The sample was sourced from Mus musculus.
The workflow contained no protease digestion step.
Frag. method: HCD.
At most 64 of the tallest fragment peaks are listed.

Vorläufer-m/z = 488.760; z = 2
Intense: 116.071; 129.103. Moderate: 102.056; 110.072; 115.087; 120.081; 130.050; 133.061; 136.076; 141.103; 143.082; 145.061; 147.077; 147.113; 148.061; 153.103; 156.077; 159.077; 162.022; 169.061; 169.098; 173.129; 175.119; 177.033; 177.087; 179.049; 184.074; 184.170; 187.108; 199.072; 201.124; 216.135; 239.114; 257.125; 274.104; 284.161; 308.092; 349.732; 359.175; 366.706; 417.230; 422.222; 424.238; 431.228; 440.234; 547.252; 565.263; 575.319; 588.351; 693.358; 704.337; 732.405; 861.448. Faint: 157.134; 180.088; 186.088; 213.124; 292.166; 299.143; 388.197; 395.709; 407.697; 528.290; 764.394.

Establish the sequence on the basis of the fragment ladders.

The precursor at m/z 488.760, charge 2+, has a neutral mass of 975.505 Da.

From a start of water plus a proton (19.018), the y ions read from the C-terminal end:
y1 116.071: +97.053 = P
y2 187.108: +71.037 = A
y3 284.161: +97.053 = P
y5 575.319: +291.158 = a mass that would fit K + Y
From the last y ion up to MH+: 401.19 = residues left unassigned

b ladder, read from the N-terminal end, beginning with a proton (1.007):
b1 130.050: +129.043 = perhaps E
b3 274.104: +144.054 = a mass that would fit G + S
b5 565.263: +291.159 = a mass that would fit K + Y
b6 693.358: +128.095 = K
b8 861.448: +168.090 = a mass that would fit A + P
The last b ion falls 97.05 short of MH+ minus water, which corresponds to P

The complement of y 575.319 lies 128.10 from b 274.104: K
The complement of y 575.319 lies 163.06 from b 565.263: Y

These singly charged ions give only part of the sequence: [129.043 Da][144.054 Da]KYKPAP.

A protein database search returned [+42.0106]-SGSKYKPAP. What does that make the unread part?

The gap of 129.043 is [+42.0106]-S, calculated 129.043.
The gap of 144.054 is GS, calculated 144.053.
Calculated mass 975.503 Da; observed 975.505 Da.

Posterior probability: 0.99
Assigned peaks: 102.056 -> a1; 116.071 -> y1; 130.050 -> b1; 136.076 -> imm Y; 159.077 -> a2; 169.061 -> b2-H2O; 169.098 -> y2-H2O; 187.108 -> y2; 274.104 -> b3; 284.161 -> y3; 395.709 -> b7++; 422.222 -> b8-H2O++; 424.238 -> y8++; 431.228 -> b8++; 547.252 -> b5-H2O; 565.263 -> b5; 575.319 -> y5; 693.358 -> b6; 861.448 -> b8